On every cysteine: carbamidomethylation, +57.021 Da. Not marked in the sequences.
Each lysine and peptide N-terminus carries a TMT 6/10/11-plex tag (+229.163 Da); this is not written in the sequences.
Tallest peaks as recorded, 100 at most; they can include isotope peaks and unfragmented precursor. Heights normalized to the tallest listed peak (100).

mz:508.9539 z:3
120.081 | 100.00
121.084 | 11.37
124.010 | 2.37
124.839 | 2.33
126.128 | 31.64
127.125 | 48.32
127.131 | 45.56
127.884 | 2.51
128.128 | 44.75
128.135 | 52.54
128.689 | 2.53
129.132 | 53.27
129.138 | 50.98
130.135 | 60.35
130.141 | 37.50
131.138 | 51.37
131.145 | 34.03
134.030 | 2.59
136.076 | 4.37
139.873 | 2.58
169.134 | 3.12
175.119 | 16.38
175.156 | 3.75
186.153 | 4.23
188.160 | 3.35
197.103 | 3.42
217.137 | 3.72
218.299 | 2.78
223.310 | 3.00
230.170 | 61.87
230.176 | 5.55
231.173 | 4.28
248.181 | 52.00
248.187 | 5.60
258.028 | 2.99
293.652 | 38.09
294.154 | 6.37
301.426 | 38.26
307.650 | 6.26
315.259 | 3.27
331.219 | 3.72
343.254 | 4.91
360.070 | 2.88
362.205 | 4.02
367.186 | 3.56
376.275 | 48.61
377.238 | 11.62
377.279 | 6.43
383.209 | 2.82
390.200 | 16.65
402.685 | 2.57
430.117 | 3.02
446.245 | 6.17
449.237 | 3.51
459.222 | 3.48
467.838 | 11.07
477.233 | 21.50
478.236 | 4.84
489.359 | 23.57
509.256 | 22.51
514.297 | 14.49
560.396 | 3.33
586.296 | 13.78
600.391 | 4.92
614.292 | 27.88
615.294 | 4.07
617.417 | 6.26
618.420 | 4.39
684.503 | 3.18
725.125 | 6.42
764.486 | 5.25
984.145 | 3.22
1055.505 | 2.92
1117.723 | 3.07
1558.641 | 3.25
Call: CSHFFQLK 0.99
Mods: only the fixed ones
Molecular formula: C65[13C]8H111N15[15N]2O16S
Error: +4.9 ppm
From protein: C-Jun-amino-terminal kinase-interacting protein 1 (Mapk8ip1, Q9WVI9)
Measured neutral mass: 1523.840 Da
Fragment matches: y(1) 376.28 | y(2) 489.36 | y(3) 617.42 | y(4) 764.49 | b(1) 390.20 | b(2) 477.23 | b(3) 614.29 | b(3) 2+ 307.65 | y(3)-NH3 600.39 | b(2)-H2O 459.22 | a(1) 362.21 | a(2) 449.24 | a(3) 586.30 | immonium F 120.08 | cleaved tag 230.17 | reporter 126.13 | reporter 127.13 | reporter 127.13 | reporter 128.13 | reporter 128.14 | reporter 129.13 | reporter 129.14 | reporter 130.14 | reporter 130.14 | reporter 131.14 | reporter 131.15 | immonium F M+1 121.08 | cleaved tag M+1 231.17 | y(1) M+1 377.28 | b(2) M+1 478.24 | b(3) M+1 615.29 | y(3) M+1 618.42

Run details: Species: Mus musculus. The sample: run type: fraction series; material: hippocampus; time: 12 months of age; extract: RIPA-insoluble fraction (8 M urea, 2% SDS); tmt mix: wild type and N40K transgenic; fraction: 30. The protease used was trypsin. Spectra were acquired by HCD fragmentation; the instrument was Q Exactive HF.